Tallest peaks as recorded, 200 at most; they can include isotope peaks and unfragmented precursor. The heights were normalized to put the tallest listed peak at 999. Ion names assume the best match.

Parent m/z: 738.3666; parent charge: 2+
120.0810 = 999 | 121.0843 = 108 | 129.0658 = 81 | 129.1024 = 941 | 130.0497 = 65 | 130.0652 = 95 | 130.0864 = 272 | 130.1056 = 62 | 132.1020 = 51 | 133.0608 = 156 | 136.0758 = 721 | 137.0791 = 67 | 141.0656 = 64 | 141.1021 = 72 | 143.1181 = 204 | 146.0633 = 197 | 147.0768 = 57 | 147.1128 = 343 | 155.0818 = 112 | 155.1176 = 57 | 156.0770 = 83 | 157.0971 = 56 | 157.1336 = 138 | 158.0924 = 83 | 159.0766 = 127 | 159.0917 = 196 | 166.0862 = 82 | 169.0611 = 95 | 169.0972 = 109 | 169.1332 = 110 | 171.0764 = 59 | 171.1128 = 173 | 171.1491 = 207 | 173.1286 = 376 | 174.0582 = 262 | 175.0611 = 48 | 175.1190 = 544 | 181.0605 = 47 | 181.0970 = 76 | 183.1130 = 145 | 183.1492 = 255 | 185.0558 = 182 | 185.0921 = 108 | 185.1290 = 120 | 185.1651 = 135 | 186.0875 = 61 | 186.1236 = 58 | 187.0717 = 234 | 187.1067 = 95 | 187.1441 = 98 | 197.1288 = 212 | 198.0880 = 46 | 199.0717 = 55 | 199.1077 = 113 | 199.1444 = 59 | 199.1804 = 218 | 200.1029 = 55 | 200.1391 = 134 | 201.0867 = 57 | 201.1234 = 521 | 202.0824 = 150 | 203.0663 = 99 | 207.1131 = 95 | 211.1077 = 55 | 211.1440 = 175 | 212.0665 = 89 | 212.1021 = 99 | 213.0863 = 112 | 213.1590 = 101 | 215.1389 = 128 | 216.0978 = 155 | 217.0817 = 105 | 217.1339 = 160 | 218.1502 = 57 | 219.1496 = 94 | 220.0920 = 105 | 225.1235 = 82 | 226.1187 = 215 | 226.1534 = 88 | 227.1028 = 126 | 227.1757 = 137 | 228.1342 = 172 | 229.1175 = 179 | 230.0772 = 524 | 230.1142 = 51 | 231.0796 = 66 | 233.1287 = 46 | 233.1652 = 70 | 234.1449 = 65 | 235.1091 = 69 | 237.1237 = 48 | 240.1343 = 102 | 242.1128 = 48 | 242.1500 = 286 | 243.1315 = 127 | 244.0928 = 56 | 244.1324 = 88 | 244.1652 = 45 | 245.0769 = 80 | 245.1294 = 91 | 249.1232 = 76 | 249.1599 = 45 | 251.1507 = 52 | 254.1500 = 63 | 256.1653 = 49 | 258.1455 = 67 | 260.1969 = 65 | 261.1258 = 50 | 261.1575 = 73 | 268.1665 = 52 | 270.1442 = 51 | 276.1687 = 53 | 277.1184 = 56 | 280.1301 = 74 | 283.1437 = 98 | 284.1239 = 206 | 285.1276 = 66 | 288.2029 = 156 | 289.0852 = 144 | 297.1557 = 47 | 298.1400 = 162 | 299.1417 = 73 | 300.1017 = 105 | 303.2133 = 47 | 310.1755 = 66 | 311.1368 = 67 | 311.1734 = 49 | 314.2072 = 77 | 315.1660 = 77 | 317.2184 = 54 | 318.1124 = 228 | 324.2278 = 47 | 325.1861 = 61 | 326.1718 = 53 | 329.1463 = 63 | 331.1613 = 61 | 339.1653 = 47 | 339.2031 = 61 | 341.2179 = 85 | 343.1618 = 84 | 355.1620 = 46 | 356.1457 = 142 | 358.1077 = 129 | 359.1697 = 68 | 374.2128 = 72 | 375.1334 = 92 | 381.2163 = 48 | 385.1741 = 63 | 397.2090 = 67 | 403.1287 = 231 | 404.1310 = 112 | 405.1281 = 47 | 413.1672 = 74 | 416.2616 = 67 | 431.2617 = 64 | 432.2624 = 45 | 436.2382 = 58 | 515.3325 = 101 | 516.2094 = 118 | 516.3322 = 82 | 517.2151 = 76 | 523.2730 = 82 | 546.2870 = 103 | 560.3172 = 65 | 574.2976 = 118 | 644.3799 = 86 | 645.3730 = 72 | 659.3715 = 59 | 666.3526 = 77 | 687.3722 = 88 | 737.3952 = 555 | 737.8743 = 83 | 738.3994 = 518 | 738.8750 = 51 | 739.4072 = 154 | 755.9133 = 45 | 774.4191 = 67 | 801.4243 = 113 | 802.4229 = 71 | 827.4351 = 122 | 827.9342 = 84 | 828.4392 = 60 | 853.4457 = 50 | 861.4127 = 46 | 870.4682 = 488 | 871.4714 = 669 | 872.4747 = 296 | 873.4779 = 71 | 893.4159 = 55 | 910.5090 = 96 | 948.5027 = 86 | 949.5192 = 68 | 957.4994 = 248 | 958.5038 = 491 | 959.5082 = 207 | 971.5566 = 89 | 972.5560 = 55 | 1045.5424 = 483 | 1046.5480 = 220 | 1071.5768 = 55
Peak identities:
imm(F): 120.0810
imm(F) 13C: 121.0843
y1-NH3: 158.0924
a2: 159.0766
b2-H2O: 169.0611
y1: 175.1190
b2: 187.0717
b3-H2O: 300.1017
b3: 318.1124
y3: 374.2128
y9++: 523.2730
y5: 574.2976
y6: 687.3722
y7: 801.4243
y7 13C: 802.4229
y8: 948.5027
y9: 1045.5424
y9 13C: 1046.5480
Interpretation: EGMLPFNLAEAQR
Estimated confidence: 0.90
Elemental formula: C64H102N18O20S
Calculated mass: 1474.7238 Da
Error: -3.5 ppm
Intensity explained: 15%
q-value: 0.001
Source protein: Electrogenic aspartate/glutamate antiporter SLC25A13, mitochondrial (Slc25a13, Q9QXX4)
Species: Mus musculus
Neutral mass: 1474.719 Da
Specificity: one end was not made by the enzyme
Order not fixed by the main ion series: E1-G2, A9-E10, A11-Q12

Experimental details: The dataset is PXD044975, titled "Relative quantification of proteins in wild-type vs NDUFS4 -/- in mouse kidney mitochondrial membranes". Biological source: Mus musculus. Conditions of this sample: material: kidney mitochondrial membranes; genotype: wild type; health: healthy; time: age 4-5 weeks. Digestion: trypsin. Recorded with HCD fragmentation (instrument: Q Exactive HF).